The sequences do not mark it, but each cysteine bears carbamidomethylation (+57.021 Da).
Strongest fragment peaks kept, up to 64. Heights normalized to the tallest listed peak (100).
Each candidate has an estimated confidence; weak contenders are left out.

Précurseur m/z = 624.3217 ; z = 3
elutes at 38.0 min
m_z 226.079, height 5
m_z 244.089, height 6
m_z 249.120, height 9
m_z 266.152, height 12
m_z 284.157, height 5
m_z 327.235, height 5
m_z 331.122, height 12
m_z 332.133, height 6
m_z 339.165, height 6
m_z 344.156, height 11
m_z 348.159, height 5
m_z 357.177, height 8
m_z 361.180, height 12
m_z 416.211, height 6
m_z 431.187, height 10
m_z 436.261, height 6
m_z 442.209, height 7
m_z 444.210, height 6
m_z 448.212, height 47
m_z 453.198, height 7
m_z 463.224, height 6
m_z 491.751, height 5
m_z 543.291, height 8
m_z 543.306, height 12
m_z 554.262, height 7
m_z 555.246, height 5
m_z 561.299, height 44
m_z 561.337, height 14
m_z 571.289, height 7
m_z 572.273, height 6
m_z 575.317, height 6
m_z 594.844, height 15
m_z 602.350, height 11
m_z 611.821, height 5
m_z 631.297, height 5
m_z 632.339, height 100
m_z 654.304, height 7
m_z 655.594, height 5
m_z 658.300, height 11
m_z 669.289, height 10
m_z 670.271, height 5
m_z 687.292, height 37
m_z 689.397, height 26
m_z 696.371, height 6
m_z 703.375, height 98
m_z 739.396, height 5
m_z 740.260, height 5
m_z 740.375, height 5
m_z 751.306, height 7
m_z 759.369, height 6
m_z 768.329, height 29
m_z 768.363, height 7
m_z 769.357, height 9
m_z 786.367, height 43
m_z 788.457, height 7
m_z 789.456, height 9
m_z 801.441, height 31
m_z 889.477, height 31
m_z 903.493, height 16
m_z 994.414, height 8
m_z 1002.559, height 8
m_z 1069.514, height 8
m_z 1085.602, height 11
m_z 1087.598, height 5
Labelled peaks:
361.180  y3 +GER
448.212  y4 +S
561.299  y5 +I
632.339  y6 +A
703.375  y7 +A
889.477  y9 +SV
1085.602  y11 +PV
543.306  y11^2
331.122  b3 +SEN
444.210  b4 +L
572.273  b5 +Q
687.292  b6 +D
786.367  b7 +V
1069.514  b10 +PVS
344.156  y3-NH3
431.187  y4-NH3
543.291  y5-H2O
554.262  b5-H2O
555.246  b5-NH3
669.289  b6-H2O
670.271  b6-NH3
768.363  b7-H2O
339.165  ENL-H2O internal
357.177  ENL internal
Interpretation: SENLQDVPVSVAAISGER 0.99
PTMs: none; Chemical formula: C78H131N23O30; Error: +0.0 ppm; Matched intensity: 61%; Bond coverage: 12 of 17; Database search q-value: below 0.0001; Species: Caulobacter vibrioides; Order not shown by the fragments: S1-N3, P8-V9, G16-R18

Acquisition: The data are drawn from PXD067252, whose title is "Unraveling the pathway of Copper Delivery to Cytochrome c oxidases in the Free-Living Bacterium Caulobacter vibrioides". Sample source (organism): Caulobacter vibrioides NA1000. Conditions of this sample: strain: NA1000; material: whole cells. enzyme=trypsin. For these measurements the instrument was timsTOF Pro.